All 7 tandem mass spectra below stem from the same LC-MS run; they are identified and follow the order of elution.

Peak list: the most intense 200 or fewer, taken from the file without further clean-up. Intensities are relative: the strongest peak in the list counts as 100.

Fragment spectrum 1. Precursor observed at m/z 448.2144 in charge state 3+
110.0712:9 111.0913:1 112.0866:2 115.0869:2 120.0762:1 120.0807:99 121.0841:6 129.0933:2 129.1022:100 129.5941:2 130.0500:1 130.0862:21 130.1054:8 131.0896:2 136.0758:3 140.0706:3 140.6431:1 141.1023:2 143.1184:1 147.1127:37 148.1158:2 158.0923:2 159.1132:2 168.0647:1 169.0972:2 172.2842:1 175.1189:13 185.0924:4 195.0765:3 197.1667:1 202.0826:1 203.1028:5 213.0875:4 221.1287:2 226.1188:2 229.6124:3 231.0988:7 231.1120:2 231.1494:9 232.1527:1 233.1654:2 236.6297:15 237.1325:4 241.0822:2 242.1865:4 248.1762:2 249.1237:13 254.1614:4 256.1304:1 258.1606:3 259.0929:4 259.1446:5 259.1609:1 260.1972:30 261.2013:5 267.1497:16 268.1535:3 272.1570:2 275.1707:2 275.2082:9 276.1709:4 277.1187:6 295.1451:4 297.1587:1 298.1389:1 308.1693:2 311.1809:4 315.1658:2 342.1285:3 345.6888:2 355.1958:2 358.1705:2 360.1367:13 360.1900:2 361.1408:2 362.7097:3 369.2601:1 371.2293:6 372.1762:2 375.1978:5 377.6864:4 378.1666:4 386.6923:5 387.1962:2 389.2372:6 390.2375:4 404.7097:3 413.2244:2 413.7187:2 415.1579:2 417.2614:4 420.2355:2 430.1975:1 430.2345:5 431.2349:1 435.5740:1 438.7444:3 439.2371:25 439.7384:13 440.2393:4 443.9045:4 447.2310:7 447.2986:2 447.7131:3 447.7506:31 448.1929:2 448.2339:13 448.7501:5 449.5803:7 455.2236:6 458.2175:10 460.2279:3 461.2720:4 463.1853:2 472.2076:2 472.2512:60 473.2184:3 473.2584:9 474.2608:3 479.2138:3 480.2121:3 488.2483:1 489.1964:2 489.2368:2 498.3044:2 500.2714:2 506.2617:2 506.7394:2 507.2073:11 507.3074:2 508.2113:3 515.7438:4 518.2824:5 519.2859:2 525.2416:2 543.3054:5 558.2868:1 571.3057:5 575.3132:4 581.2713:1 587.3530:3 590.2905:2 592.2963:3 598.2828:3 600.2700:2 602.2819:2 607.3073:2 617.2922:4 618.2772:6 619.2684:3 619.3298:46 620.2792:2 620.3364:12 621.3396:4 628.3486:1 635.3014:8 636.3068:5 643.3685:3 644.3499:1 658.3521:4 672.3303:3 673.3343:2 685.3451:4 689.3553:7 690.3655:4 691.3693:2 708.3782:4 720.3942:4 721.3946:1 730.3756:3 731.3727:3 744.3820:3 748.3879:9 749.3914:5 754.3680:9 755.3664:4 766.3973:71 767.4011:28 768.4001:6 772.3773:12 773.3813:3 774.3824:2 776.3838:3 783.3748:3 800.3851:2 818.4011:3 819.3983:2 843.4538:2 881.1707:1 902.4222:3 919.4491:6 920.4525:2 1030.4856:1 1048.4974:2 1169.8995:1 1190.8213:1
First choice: FFETENNADKK
Probability correct: 99%
Share of listed intensity explained: 30%
Ion assignments:
y1+ 147.1127
y2+ 275.2082
y4+ 461.2720
y5+ 575.3132
y6+ 689.3553
y7+ 818.4011
y8+ 919.4491
y8++ 460.2279
y9+ 1048.4974
y10++ 598.2828
b2+ 295.1451
y1-H2O+ 129.1022
y1-NH3+ 130.0862
y5-NH3+ 558.2868
y6-NH3+ 672.3303
y7-H2O+ 800.3851
y8-NH3+ 902.4222
y9-H2O+ 1030.4856
y9-H2O++ 515.7438
a2+ 267.1497
internal ADK 315.1658
internal FET 378.1666
internal NNAD 415.1579
internal FETE 507.2073
immonium F 120.0807
immonium F 13C 121.0841
y1-NH3+ 13C 131.0896
y1+ 13C 148.1158
a2+ 13C 268.1535
internal FETE 13C 508.2113
y6-NH3+ 13C 673.3343
y7+ 13C 819.3983
y8+ 13C 920.4525

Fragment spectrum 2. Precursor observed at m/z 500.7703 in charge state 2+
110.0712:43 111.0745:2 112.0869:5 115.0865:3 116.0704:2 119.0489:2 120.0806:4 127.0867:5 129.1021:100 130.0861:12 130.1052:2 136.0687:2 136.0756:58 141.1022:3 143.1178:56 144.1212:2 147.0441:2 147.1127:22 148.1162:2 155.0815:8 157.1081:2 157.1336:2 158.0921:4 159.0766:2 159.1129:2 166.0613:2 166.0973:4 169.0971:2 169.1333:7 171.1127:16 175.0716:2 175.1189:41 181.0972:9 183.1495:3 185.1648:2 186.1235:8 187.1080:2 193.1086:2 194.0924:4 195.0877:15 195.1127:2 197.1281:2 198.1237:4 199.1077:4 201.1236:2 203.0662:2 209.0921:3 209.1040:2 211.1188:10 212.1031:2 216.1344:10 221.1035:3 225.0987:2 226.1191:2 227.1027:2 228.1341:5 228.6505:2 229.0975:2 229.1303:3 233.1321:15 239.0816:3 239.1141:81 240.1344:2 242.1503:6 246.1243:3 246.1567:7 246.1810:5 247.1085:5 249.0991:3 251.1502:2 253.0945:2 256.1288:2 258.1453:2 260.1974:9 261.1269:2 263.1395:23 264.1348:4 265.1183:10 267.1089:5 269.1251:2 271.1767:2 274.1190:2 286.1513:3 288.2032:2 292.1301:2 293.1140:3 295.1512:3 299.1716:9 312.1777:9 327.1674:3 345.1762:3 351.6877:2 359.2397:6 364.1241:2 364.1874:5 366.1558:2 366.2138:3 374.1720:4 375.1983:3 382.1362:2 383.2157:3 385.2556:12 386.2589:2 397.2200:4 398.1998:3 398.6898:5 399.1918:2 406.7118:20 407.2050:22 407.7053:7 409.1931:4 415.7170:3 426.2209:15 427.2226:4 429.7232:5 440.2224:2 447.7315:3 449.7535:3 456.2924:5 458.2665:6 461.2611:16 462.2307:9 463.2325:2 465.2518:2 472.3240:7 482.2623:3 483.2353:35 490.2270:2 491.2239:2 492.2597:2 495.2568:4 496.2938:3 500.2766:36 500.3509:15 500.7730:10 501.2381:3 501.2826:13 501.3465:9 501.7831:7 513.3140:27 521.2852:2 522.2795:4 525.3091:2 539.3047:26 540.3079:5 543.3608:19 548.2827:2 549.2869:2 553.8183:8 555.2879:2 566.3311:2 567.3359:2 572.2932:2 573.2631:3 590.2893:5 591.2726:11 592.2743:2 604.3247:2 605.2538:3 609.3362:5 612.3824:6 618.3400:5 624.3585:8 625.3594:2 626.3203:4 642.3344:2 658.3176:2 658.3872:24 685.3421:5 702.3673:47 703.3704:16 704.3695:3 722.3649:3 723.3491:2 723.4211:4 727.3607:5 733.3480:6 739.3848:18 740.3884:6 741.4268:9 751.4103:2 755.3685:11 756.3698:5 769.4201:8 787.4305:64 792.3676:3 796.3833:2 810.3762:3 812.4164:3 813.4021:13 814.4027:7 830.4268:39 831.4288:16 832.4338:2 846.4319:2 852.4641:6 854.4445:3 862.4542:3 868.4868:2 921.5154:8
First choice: AVQYINHR
Probability correct: 99%
Share of listed intensity explained: 32%
Ion assignments:
y1+ 175.1189
y2+ 312.1777
y3+ 426.2209
y4+ 539.3047
y5+ 702.3673
y5++ 351.6877
y6+ 830.4268
y6++ 415.7170
y7++ 465.2518
b2+ 171.1127
b3+ 299.1716
b4+ 462.2307
y1-H2O+ 157.1081
y1-NH3+ 158.0921
y2-NH3+ 295.1512
y3-NH3+ 409.1931
y4-NH3+ 522.2795
y5-NH3+ 685.3421
y6-NH3+ 813.4021
y6-NH3++ 407.2050
a2+ 143.1178
a3+ 271.1767
parent-NH3++ 492.2597
parent++ 500.7730
immonium H 110.0712
immonium R-NH3 112.0869
immonium Y 136.0756
immonium H 13C 111.0745
a2+ 13C 144.1212
y6-NH3++ 13C 407.7053
y3+ 13C 427.2226
b4+ 13C 463.2325
y4+ 13C 540.3079
y5+ 13C 703.3704
y5+ 13C2 704.3695
y6-NH3+ 13C 814.4027
y6+ 13C 831.4288
y6+ 13C2 832.4338

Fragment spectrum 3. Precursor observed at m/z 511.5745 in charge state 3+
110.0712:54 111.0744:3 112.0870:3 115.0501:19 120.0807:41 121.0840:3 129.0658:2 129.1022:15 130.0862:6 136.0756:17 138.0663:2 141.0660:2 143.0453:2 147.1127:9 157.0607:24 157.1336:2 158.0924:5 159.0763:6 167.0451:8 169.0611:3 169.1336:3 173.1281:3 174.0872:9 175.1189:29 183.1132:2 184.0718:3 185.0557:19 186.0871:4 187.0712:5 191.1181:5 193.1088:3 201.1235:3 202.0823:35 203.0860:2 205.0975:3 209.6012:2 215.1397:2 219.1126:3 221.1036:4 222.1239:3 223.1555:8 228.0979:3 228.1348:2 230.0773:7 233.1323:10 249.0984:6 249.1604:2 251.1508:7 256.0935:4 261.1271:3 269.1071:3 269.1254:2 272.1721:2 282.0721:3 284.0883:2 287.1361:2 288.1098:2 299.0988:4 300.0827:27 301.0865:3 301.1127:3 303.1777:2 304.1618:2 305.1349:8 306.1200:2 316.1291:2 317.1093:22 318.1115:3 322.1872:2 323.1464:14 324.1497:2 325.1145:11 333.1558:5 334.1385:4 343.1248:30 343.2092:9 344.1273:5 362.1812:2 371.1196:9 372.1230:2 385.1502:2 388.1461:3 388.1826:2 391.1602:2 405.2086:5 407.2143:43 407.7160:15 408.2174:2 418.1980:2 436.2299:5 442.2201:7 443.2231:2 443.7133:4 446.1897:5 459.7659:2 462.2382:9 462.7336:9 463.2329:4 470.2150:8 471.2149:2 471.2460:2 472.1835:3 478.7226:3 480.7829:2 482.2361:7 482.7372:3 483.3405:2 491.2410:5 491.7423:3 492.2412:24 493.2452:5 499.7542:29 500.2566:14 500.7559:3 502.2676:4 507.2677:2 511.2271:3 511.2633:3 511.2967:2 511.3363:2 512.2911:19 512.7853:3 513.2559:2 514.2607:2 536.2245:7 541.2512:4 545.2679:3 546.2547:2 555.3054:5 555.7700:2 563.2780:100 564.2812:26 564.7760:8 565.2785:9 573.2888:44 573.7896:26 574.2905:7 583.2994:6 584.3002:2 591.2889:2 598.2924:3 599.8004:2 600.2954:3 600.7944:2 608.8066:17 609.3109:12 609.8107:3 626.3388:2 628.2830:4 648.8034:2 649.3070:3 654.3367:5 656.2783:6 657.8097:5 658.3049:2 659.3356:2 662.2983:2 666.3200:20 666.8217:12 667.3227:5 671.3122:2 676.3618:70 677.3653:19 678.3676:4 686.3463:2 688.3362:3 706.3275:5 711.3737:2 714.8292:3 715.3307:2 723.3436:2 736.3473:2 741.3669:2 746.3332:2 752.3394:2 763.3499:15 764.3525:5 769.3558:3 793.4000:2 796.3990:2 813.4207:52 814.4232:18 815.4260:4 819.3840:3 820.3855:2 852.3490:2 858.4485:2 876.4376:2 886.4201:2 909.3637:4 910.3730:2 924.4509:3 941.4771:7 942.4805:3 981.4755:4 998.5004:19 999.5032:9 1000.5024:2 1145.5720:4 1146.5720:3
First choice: SNDAFGQHIASTER
Probability correct: 99%
Share of listed intensity explained: 71%
Ion assignments:
y1+ 175.1189
y2+ 304.1618
y3+ 405.2086
y4+ 492.2412
y5+ 563.2780
y6+ 676.3618
y7+ 813.4207
y7++ 407.2143
y8+ 941.4771
y8++ 471.2460
y9+ 998.5004
y9++ 499.7542
y10+ 1145.5720
y10++ 573.2888
y11++ 608.8066
y12++ 666.3200
y13++ 723.3436
b2+ 202.0823
b3+ 317.1093
b4+ 388.1461
y1-NH3+ 158.0924
y2-NH3+ 287.1361
y3-NH3+ 388.1826
y5-H2O+ 545.2679
y5-NH3+ 546.2547
y6-NH3+ 659.3356
y7-NH3+ 796.3990
y8-NH3+ 924.4509
y8-H2O++ 462.2382
y8-NH3++ 462.7336
y9-NH3+ 981.4755
y9-NH3++ 491.2410
y10-NH3++ 564.7760
y11-H2O++ 599.8004
y11-NH3++ 600.2954
y12-NH3++ 657.8097
y13-NH3++ 714.8292
b2-H2O+ 184.0718
b2-NH3+ 185.0557
b3-H2O+ 299.0988
b3-NH3+ 300.0827
b4-NH3+ 371.1196
a2+ 174.0872
internal AS-H2O 141.0660
internal AS 159.0763
internal GQ 186.0871
internal DA 187.0712
internal AF-CO 191.1181
internal FG 205.0975
internal AF 219.1126
internal HI-CO 223.1555
internal ND 230.0773
internal HI 251.1508
internal NDA 301.1127
internal HIA 322.1872
internal GQH 323.1464
internal FGQ 333.1558
internal DAF 334.1385
internal DAFG 391.1602
internal GQHI 436.2299
internal FGQH 470.2150
immonium H 110.0712
immonium R-NH3 112.0870
immonium F 120.0807
immonium H 13C 111.0744
immonium F 13C 121.0840
b2+ 13C 203.0860
b3-NH3+ 13C 301.0865
b3+ 13C 318.1115
internal GQH 13C 324.1497
b4-NH3+ 13C 372.1230
y7++ 13C 407.7160
y7++ 13C2 408.2174
y8-NH3++ 13C 463.2329
internal FGQH 13C 471.2149
y9-NH3++ 13C 491.7423
y4+ 13C 493.2452
y9++ 13C 500.2566
y9++ 13C2 500.7559
y5+ 13C 564.2812
y10-NH3++ 13C 565.2785
y10++ 13C 573.7896
y10++ 13C2 574.2905
y11-NH3++ 13C 600.7944
y11++ 13C 609.3109
y11++ 13C2 609.8107
y12++ 13C 666.8217
y12++ 13C2 667.3227
y6+ 13C 677.3653
y6+ 13C2 678.3676
y13-NH3++ 13C 715.3307
y7+ 13C 814.4232
y7+ 13C2 815.4260
y8+ 13C 942.4805
y9+ 13C 999.5032
y9+ 13C2 1000.5024
y10+ 13C 1146.5720

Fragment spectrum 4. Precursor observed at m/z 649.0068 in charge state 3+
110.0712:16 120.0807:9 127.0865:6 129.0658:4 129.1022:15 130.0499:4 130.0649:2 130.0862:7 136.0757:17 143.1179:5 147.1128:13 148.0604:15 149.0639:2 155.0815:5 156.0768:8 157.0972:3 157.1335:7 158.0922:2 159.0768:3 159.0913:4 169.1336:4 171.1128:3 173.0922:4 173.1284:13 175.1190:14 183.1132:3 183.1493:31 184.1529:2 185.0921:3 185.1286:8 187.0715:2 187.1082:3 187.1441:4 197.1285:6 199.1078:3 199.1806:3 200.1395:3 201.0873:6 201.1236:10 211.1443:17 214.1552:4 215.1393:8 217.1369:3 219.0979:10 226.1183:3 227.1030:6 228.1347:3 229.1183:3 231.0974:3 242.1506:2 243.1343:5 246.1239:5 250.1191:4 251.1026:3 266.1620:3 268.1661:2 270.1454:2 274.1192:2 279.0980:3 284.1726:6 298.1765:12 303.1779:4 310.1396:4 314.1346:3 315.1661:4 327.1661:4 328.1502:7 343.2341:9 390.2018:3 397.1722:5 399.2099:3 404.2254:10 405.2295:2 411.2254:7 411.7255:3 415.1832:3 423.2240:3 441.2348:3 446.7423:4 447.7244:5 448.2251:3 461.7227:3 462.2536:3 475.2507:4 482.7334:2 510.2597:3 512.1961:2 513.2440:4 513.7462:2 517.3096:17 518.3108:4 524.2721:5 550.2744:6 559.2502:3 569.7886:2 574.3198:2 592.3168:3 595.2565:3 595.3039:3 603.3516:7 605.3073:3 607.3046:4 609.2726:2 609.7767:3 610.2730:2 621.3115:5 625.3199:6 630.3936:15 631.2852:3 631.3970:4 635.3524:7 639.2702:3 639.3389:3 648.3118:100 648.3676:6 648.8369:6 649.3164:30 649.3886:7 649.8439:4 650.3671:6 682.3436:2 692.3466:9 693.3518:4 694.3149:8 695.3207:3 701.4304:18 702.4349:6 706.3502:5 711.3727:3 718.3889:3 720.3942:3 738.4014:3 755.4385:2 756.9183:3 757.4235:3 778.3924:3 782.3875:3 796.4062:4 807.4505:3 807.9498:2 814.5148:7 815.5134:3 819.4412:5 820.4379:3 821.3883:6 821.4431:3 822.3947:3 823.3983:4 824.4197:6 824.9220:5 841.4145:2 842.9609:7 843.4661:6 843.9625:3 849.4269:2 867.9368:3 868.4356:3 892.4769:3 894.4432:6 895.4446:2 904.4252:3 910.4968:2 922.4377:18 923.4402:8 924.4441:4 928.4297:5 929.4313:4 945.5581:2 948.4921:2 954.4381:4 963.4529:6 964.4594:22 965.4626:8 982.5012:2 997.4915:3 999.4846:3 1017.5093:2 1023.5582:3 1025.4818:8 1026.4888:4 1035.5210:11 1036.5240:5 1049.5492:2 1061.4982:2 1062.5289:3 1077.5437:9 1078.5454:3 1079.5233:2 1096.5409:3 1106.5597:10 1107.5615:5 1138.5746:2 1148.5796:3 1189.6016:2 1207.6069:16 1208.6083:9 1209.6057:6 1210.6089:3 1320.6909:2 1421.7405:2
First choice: PLSPETITALTEAAHEHK
Probability correct: 99%
Share of listed intensity explained: 29%
Ion assignments:
y1+ 147.1128
y2+ 284.1726
y4+ 550.2744
y5+ 621.3115
y6+ 692.3466
y7+ 821.3883
y8+ 922.4377
y8++ 461.7227
y9+ 1035.5210
y10+ 1106.5597
y11+ 1207.6069
y12+ 1320.6909
y13+ 1421.7405
y13++ 711.3727
y15++ 824.4197
y16++ 867.9368
b2+ 211.1443
b3+ 298.1765
b5+ 524.2721
b6+ 625.3199
b7+ 738.4014
b9+ 910.4968
y1-H2O+ 129.1022
y1-NH3+ 130.0862
y2-H2O+ 266.1620
y8-H2O+ 904.4252
y9-H2O+ 1017.5093
y11-H2O+ 1189.6016
y11-H2O++ 595.3039
b6-H2O+ 607.3046
b7-H2O+ 720.3942
b9-H2O+ 892.4769
a2+ 183.1493
internal PET-H2O 310.1396
internal SPE 314.1346
internal PET 328.1502
internal SPET 415.1832
internal PETI 441.2348
immonium H 110.0712
a2+ 13C 184.1529
y6+ 13C 693.3518
y7+ 13C 822.3947
y15++ 13C 824.9220
y16++ 13C 868.4356
y8+ 13C 923.4402
y8+ 13C2 924.4441
y9+ 13C 1036.5240
y10+ 13C 1107.5615
y11+ 13C 1208.6083
y11+ 13C2 1209.6057
y11+ 13C3 1210.6089

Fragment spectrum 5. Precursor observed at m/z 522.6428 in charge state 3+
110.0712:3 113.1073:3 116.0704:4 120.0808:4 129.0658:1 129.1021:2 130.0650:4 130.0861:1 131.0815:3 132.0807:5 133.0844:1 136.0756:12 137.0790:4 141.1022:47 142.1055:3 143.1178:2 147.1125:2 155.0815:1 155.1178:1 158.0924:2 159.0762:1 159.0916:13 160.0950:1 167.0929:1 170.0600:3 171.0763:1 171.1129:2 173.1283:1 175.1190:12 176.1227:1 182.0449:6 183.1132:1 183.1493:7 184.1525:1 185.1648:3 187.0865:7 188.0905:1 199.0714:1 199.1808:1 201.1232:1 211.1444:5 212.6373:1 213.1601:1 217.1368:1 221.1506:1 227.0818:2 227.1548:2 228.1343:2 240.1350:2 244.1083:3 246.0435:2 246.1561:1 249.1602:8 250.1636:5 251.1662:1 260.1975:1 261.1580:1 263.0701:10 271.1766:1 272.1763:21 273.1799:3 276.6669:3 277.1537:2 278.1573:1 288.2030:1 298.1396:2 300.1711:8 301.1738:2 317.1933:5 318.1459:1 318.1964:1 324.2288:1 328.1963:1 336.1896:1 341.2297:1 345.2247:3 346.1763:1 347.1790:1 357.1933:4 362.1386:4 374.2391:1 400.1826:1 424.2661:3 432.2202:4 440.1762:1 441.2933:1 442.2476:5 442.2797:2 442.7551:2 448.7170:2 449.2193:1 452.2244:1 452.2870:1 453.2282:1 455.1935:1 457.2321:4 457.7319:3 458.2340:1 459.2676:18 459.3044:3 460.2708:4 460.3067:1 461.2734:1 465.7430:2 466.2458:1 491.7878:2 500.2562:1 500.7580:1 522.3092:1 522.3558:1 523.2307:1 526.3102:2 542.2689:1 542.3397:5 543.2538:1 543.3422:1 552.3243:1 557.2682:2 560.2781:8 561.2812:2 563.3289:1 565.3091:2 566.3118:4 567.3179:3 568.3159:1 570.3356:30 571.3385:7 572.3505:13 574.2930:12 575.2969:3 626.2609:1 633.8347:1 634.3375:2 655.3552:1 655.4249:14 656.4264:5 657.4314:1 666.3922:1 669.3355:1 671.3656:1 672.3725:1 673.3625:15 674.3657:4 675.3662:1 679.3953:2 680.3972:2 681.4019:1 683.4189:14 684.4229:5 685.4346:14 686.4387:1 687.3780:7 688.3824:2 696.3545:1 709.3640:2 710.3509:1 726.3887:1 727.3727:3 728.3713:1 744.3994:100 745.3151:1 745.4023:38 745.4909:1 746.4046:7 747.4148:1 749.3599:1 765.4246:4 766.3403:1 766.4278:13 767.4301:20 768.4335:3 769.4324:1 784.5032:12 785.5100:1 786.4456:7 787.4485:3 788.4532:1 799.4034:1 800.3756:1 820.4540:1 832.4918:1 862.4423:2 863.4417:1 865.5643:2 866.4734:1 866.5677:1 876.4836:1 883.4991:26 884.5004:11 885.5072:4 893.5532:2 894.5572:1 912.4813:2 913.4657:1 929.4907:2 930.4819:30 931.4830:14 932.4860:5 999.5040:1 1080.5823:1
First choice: RIATQIPLLQDAAR
Probability correct: 99%
Share of listed intensity explained: 24%
Ion assignments:
y1+ 175.1190
y2+ 246.1561
y3+ 317.1933
y4+ 432.2202
y5+ 560.2781
y6+ 673.3625
y7+ 786.4456
y8+ 883.4991
b3+ 341.2297
b4+ 442.2797
b5+ 570.3356
b6+ 683.4189
b8+ 893.5532
y1-NH3+ 158.0924
y5-H2O+ 542.2689
y5-NH3+ 543.2538
y6-H2O+ 655.3552
y8-NH3+ 866.4734
b4-H2O+ 424.2661
b4-H2O++ 212.6373
b5-H2O+ 552.3243
b5-H2O++ 276.6669
b6-NH3+ 666.3922
a5+ 542.3397
a6+ 655.4249
a8+ 865.5643
internal IPL 324.2288
internal QIPL 452.2870
y1+ 13C 176.1227
y3+ 13C 318.1964
a5+ 13C 543.3422
y5+ 13C 561.2812
b5+ 13C 571.3385
a6+ 13C 656.4264
a6+ 13C2 657.4314
y6+ 13C 674.3657
y6+ 13C2 675.3662
b6+ 13C 684.4229
y7+ 13C 787.4485
y7+ 13C2 788.4532
a8+ 13C 866.5677
y8+ 13C 884.5004
y8+ 13C2 885.5072
b8+ 13C 894.5572

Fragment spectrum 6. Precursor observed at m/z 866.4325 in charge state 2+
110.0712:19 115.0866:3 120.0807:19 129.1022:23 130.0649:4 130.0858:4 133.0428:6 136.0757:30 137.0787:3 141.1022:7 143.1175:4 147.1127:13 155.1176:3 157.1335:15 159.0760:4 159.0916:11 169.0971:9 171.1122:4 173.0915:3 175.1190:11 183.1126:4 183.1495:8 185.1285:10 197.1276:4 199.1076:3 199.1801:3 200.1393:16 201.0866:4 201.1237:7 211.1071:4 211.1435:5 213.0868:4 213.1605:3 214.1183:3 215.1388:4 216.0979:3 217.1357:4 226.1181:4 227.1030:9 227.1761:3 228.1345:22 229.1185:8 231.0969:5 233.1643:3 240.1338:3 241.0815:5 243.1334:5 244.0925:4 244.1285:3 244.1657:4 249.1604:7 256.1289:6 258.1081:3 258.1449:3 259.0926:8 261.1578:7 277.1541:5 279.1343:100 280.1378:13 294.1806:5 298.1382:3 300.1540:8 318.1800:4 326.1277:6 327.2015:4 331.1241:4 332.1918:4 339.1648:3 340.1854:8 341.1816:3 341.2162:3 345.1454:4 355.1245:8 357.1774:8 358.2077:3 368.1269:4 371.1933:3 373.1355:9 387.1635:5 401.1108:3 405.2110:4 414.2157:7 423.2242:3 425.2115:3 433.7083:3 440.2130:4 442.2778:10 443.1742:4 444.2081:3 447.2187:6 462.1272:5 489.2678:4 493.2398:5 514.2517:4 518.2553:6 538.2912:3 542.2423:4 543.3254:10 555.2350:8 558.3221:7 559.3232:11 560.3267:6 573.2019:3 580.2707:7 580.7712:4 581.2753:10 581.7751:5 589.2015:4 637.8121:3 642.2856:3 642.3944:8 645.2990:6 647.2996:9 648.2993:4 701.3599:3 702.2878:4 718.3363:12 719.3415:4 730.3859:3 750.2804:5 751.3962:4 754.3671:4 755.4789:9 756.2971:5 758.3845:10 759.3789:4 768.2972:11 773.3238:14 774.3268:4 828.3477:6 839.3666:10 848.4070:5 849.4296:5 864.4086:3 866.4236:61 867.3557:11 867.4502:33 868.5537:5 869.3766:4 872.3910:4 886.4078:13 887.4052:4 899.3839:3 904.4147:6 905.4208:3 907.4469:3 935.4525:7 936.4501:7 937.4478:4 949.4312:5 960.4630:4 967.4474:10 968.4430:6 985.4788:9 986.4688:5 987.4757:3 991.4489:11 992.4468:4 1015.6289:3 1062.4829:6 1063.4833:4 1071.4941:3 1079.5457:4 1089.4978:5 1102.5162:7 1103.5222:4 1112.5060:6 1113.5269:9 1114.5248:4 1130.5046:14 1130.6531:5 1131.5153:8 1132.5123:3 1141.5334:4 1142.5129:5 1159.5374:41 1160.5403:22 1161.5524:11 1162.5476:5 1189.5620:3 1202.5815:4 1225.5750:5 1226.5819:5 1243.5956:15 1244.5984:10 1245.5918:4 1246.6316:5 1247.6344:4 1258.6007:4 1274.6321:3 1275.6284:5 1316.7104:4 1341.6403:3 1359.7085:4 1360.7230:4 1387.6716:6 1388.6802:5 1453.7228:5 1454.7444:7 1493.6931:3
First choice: EENIGTSVHYIPLPY
Probability correct: 99%
Share of listed intensity explained: 24%
Ion assignments:
y2+ 279.1343
y4+ 489.2678
y11+ 1246.6316
b2+ 259.0926
b3+ 373.1355
b9+ 967.4474
b10+ 1130.5046
b11+ 1243.5956
b13+ 1453.7228
b2-H2O+ 241.0815
b3-H2O+ 355.1245
b9-H2O+ 949.4312
b10-H2O+ 1112.5060
b11-H2O+ 1225.5750
b11-NH3+ 1226.5819
a2+ 231.0969
a3+ 345.1454
a10+ 1102.5162
internal ENI-H2O 339.1648
internal ENI 357.1774
internal HYI 414.2157
internal TSVH 425.2115
immonium H 110.0712
immonium Y 136.0757
immonium Y 13C 137.0787
y2+ 13C 280.1378
b9+ 13C 968.4430
a10+ 13C 1103.5222
b10+ 13C 1131.5153
b10+ 13C2 1132.5123
b11+ 13C 1244.5984
b11+ 13C2 1245.5918
y11+ 13C 1247.6344

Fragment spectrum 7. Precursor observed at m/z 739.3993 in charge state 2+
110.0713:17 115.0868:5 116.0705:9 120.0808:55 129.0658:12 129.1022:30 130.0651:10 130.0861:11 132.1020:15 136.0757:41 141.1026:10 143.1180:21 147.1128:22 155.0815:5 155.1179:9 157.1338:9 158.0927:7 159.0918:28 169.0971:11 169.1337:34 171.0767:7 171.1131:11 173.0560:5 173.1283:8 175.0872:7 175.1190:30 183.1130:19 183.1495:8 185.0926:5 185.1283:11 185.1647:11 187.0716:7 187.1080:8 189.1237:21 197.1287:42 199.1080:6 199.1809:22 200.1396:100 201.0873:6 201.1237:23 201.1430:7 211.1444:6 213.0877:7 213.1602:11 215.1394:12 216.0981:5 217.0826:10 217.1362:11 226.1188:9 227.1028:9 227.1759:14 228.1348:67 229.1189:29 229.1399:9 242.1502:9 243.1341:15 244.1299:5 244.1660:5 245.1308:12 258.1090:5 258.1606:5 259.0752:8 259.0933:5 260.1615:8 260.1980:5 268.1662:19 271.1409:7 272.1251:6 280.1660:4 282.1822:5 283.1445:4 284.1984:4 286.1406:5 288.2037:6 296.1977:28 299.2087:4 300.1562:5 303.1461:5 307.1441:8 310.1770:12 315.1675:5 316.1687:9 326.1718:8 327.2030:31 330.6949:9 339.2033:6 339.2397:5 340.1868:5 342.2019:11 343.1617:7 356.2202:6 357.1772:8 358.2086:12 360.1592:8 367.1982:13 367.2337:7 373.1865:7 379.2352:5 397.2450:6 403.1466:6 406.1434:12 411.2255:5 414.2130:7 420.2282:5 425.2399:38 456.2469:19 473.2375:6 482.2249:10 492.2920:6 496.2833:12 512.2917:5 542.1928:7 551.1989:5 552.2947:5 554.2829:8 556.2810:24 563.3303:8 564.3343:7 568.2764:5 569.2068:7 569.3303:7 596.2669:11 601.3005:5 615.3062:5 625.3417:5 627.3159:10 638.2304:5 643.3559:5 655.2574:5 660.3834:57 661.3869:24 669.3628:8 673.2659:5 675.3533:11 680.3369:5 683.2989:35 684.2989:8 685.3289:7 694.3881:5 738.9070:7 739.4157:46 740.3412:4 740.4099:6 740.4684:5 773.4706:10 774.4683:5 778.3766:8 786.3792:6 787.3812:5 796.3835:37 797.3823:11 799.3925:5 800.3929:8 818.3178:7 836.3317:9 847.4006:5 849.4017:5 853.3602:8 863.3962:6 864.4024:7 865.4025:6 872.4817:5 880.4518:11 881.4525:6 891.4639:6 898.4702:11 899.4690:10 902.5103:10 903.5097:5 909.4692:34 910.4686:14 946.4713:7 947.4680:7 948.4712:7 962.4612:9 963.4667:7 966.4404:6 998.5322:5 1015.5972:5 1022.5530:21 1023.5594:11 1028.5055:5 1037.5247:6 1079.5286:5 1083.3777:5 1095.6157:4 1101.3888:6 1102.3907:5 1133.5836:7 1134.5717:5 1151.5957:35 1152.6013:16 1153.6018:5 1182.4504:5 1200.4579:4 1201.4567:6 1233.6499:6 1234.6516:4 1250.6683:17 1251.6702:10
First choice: NLVEIILSNN(+0.98)GYK
Probability correct: 98%
Share of listed intensity explained: 30%
Ion assignments:
y1+ 147.1128
y2+ 310.1770
y3+ 367.1982
y4+ 482.2249
y5+ 596.2669
y6+ 683.2989
y7+ 796.3835
y8+ 909.4692
y9+ 1022.5530
y10+ 1151.5957
y11+ 1250.6683
b2+ 228.1348
b3+ 327.2030
b4+ 456.2469
b5+ 569.3303
y1-H2O+ 129.1022
y1-NH3+ 130.0861
y7-H2O+ 778.3766
y8-H2O+ 891.4639
y10-H2O+ 1133.5836
y10-NH3+ 1134.5717
a2+ 200.1396
a3+ 299.2087
internal LSN 315.1675
internal LVE 342.2019
internal EII 356.2202
immonium Y 136.0757
a2+ 13C 201.1430
b2+ 13C 229.1399
y6+ 13C 684.2989
y7+ 13C 797.3823
y8+ 13C 910.4686
y9+ 13C 1023.5594
y10+ 13C 1152.6013
y10+ 13C2 1153.6018
y11+ 13C 1251.6702

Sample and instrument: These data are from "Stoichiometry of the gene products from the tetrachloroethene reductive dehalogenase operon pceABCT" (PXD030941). Sampled organism(s): Dehalobacter restrictus. Proteolytic enzyme: trypsin. Mass spectrometer: Orbitrap Exploris 480. Fragmentation method: HCD.